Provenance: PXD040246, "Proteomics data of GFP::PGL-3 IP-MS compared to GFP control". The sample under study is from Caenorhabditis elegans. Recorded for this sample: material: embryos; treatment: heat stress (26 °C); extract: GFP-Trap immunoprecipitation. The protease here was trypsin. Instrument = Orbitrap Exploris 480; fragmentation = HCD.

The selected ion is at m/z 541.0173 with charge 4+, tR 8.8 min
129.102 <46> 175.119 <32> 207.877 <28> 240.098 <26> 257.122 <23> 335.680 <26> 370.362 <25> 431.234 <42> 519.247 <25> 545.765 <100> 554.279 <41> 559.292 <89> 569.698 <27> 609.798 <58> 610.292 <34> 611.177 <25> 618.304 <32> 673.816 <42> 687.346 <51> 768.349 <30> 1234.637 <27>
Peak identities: 175.119 is y1, 257.122 is int. QQ, 431.234 is y3, 545.765 is b10(2+), 559.292 is y4, 609.798 is b11(2+), 610.292 is int. PQQQQ, 673.816 is b12(2+), 687.346 is y5, 768.349 is b7
Sequence: KASTENHPPQQQQQQQQR (probable, 90%)
Modified residues: none | Elemental formula: C87H141N33O32 | Theoretical neutral mass: 2160.0420 Da | Protein match: GYF domain-containing protein gyf-1 (gyf-1, Q09237) | Residues: 383-400 | Species: Caenorhabditis elegans | Precursor neutral mass: 2160.040 Da | Residues the ladder does not order: K1-H7, P8-Q10